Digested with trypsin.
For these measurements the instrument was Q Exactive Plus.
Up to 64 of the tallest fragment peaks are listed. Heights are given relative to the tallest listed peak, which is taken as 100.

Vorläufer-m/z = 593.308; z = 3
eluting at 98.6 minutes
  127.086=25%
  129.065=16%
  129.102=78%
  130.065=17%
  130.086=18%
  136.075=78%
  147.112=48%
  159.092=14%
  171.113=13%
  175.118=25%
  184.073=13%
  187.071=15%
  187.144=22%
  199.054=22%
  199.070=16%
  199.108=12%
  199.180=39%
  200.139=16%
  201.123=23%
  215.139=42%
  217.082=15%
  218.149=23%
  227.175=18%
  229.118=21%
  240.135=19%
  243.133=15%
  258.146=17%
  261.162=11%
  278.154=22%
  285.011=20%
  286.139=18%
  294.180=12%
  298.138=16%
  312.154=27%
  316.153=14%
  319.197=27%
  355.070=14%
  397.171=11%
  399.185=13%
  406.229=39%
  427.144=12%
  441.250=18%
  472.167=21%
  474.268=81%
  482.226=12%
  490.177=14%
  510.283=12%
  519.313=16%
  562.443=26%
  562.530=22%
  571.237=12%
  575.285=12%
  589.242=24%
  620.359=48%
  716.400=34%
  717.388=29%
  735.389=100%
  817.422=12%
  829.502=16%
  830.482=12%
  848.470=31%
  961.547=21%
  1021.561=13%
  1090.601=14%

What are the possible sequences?
SSEGEVVELIDTISTAK (prob. 98%)

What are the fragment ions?
129.10 → y1-18
130.09 → y1-17
147.11 → y1
200.14 → y2-18
201.12 → y2-17
218.15 → y2
286.14 → GEV internal
319.20 → y3
406.23 → y4
472.17 → b5-18
490.18 → b5
519.31 → y5
571.24 → b6-18
589.24 → b6
620.36 → y6
735.39 → y7
848.47 → y8
961.55 → y9
1090.60 → y10